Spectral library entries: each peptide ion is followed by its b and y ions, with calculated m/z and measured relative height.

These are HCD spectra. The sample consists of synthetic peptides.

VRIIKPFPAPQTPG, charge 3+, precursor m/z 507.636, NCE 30
[
173.092, 100 y(2)
256.177, 3 b(2)
274.140, 8 y(3)
354.250, 2 b(6)++
369.261, 1 b(3)
427.784, 6 b(7)++
476.311, 1 b(8)++
482.345, 12 b(4)
499.251, 1 y(5)
511.829, 19 b(9)++
560.355, 5 b(10)++
610.440, 5 b(5)
624.385, 19 b(11)++
674.909, 15 b(12)++
707.493, 1 b(6)
854.561, 5 b(7)
1022.651, 6 b(9)
]

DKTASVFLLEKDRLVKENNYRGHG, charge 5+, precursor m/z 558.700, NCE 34
[
173.092, 25 b(3)++
213.098, 6 y(2)
244.129, 19 b(2)
270.120, 4 y(3)
273.128, 1 y(7)+++
295.146, 2 y(5)++
345.177, 7 b(3)
352.167, 1 y(6)++
375.195, 1 b(7)++
409.189, 5 y(7)++
416.214, 9 b(4)
426.221, 4 y(4)
473.710, 6 y(8)++
481.592, 6 y(12)+++
501.944, 1 b(13)+++
503.246, 16 b(5)
519.934, 6 y(13)+++
537.757, 9 y(9)++
562.633, 24 y(14)+++
587.292, 3 y(10)++
589.284, 9 y(5)
602.314, 28 b(6)
605.647, 47 y(15)+++
643.341, 100 y(16)+++
681.036, 51 y(17)+++
703.327, 7 y(6)
721.884, 9 y(12)++
730.059, 36 y(18)+++
749.383, 14 b(7)
752.412, 7 b(13)++
763.082, 3 y(19)+++
779.398, 10 y(13)++
792.092, 10 y(20)+++
815.771, 2 y(21)+++
817.370, 10 y(7)
843.445, 14 y(14)++
862.467, 4 b(8)
907.966, 20 y(15)++
946.413, 7 y(8)
964.508, 18 y(16)++
1021.051, 4 y(17)++
1074.508, 4 y(9)
1094.585, 3 y(18)++
]

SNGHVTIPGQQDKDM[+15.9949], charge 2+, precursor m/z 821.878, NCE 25
[
166.053, 6 y(1)
396.163, 21 b(4)
524.202, 7 y(4)
596.279, 20 b(6)
709.363, 55 b(7)
721.341, 7 y(13)++
739.355, 20 b(14)++
934.393, 100 y(8)
991.496, 6 b(10)
1047.478, 7 y(9)
1148.525, 24 y(10)
1247.594, 6 y(11)
]

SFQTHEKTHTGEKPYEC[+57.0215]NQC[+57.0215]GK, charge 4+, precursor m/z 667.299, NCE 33
[
147.113, 12 y(1)
204.134, 26 y(2)
235.108, 42 b(2)
363.166, 14 b(3)
364.165, 28 y(3)
492.223, 11 y(4)
548.762, 31 b(9)++
569.912, 22 y(14)+++
578.232, 32 y(9)++
601.273, 10 b(5)
603.595, 15 y(15)+++
606.266, 23 y(5)
642.279, 15 y(10)++
646.293, 34 y(16)+++
689.307, 26 y(17)+++
692.318, 15 b(12)++
730.315, 14 b(6)
734.993, 67 y(18)+++
735.311, 80 y(12)++
756.365, 17 b(13)++
766.297, 35 y(6)
768.676, 100 y(19)+++
785.835, 54 y(13)++
811.362, 57 y(20)+++
854.364, 19 y(14)++
858.410, 14 b(7)
895.340, 27 y(7)
904.888, 14 y(15)++
1033.457, 20 y(17)++
1058.403, 16 y(8)
1155.456, 61 y(9)
]

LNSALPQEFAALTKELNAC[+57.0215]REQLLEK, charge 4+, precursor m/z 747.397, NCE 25
[
147.113, 2 y(1)
228.134, 21 b(2)
315.166, 6 b(3)
386.203, 11 b(4)
499.287, 7 b(5)
742.909, 23 b(14)++
743.388, 41 b(20)+++
797.749, 2 y(20)+++
830.100, 100 y(21)+++
867.795, 23 y(22)+++
891.474, 6 y(23)+++
920.485, 26 y(24)+++
958.499, 9 y(25)+++
958.517, 9 y(16)++
994.036, 3 y(17)++
1244.647, 5 y(21)++
]

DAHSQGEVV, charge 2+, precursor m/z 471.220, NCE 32
[
118.086, 43 y(1)
187.071, 5 b(2)
217.155, 17 y(2)
324.130, 26 b(3)
363.146, 3 b(7)++
411.162, 17 b(4)
539.221, 23 b(5)
596.242, 26 b(6)
725.285, 100 b(7)
824.353, 21 b(8)
]

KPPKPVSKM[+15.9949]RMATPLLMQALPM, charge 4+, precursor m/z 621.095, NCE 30
[
150.058, 3 y(1)
226.155, 4 b(2)
247.111, 100 y(2)
323.208, 1 b(3)
360.195, 2 y(3)
431.232, 1 y(4)
451.303, 1 b(4)
522.627, 1 b(14)+++
560.321, 6 b(15)+++
598.016, 19 b(16)+++
641.696, 8 b(17)+++
684.382, 13 b(18)+++
684.386, 13 b(12)++
708.061, 11 b(19)+++
734.910, 2 b(13)++
745.756, 1 b(20)+++
803.415, 2 y(7)
839.978, 10 b(15)++
896.520, 23 b(16)++
962.041, 12 b(17)++
1026.070, 3 b(18)++
1061.589, 8 b(19)++
]

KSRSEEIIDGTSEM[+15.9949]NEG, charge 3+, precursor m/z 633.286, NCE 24
[
205.082, 6 y(2)
319.125, 10 y(3)
359.180, 3 b(6)++
415.722, 18 b(7)++
459.267, 8 b(4)
466.160, 5 y(4)
472.264, 37 b(8)++
529.777, 23 b(9)++
558.288, 8 b(10)++
588.310, 10 b(5)
608.812, 31 b(11)++
652.328, 15 b(12)++
716.849, 48 b(13)++
717.353, 34 b(6)
790.367, 100 b(14)++
830.437, 9 b(7)
847.388, 65 b(15)++
1058.548, 3 b(9)
]

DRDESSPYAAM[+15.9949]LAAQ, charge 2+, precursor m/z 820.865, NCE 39
[
147.076, 100 y(1)
218.114, 55 y(2)
272.135, 6 b(2)
289.151, 8 y(3)
387.162, 12 b(3)
394.164, 29 b(7)++
402.235, 2 y(4)
475.696, 24 b(8)++
511.215, 61 b(9)++
516.205, 12 b(4)
546.733, 23 b(10)++
603.237, 8 b(5)
620.251, 6 b(11)++
690.269, 45 b(6)
787.322, 3 b(7)
950.385, 50 b(8)
1021.422, 41 b(9)
1092.459, 50 b(10)
1239.495, 17 b(11)
]

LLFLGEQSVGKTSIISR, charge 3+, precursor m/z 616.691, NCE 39
[
175.119, 58 y(1)
227.175, 67 b(2)
262.151, 10 y(2)
374.244, 10 b(3)
375.235, 16 y(3)
431.261, 11 y(8)++
488.319, 11 y(4)
524.311, 7 y(10)++
575.351, 18 y(5)
588.341, 9 y(11)++
652.862, 4 y(12)++
673.392, 4 b(6)
676.399, 44 y(6)
681.373, 25 y(13)++
737.915, 15 y(14)++
804.494, 18 y(7)
811.449, 10 y(15)++
861.515, 100 y(8)
960.584, 32 y(9)
1047.616, 50 y(10)
1175.674, 14 y(11)
1304.717, 4 y(12)
1361.738, 14 y(13)
]

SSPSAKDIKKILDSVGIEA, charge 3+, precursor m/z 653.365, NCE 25
[
175.071, 14 b(2)
219.098, 24 y(2)
332.182, 3 y(3)
359.156, 1 b(4)
389.203, 3 y(4)
430.193, 1 b(5)
488.271, 1 y(5)
521.798, 1 b(10)++
558.288, 1 b(6)
575.304, 1 y(6)
578.340, 2 b(11)++
634.882, 5 b(12)++
643.390, 7 y(12)++
673.315, 8 b(7)
692.396, 4 b(13)++
735.912, 3 b(14)++
785.446, 21 b(15)++
800.469, 1 y(15)++
803.415, 1 y(8)
813.957, 60 b(16)++
843.985, 1 y(16)++
870.499, 100 b(17)++
892.512, 11 y(17)++
914.494, 1 b(9)
935.020, 18 b(18)++
936.028, 6 y(18)++
]

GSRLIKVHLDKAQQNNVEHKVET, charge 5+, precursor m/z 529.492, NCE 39
[
120.066, 100 y(1)
145.061, 6 b(2)
301.162, 47 b(3)
307.169, 8 y(5)++
373.893, 7 b(10)+++
377.750, 19 b(7)++
414.246, 33 b(4)
446.280, 97 b(8)++
476.271, 55 y(4)
482.956, 9 b(13)+++
502.822, 28 b(9)++
527.330, 59 b(5)
560.335, 69 b(10)++
563.657, 18 b(15)+++
584.967, 5 y(15)+++
601.671, 17 b(16)+++
613.330, 25 y(5)
624.383, 18 b(11)++
655.425, 89 b(6)
659.901, 15 b(12)++
723.394, 5 b(19)+++
723.931, 22 b(13)++
742.373, 9 y(6)
754.493, 26 b(7)
787.960, 8 b(14)++
844.981, 7 b(15)++
891.552, 11 b(8)
902.003, 4 b(16)++
1004.636, 5 b(9)
1119.663, 8 b(10)
]

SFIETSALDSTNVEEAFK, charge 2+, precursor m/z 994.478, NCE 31
[
147.113, 21 y(1)
235.108, 92 b(2)
294.181, 11 y(2)
348.192, 43 b(3)
365.218, 19 y(3)
477.234, 23 b(4)
494.261, 28 y(4)
578.282, 13 b(5)
623.304, 39 y(5)
722.372, 15 y(6)
736.351, 13 b(7)
836.415, 23 y(7)
937.463, 24 y(8)
1024.495, 48 y(9)
1139.521, 100 y(10)
1252.606, 90 y(11)
1323.643, 53 y(12)
1410.675, 65 y(13)
1511.722, 45 y(14)
1640.765, 25 y(15)
]

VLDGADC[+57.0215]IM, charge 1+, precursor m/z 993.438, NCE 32
[
213.160, 26 b(2)
328.187, 44 b(3)
385.208, 36 b(4)
423.173, 35 y(3)
456.245, 47 b(5)
571.272, 98 b(6)
731.303, 100 b(7)
]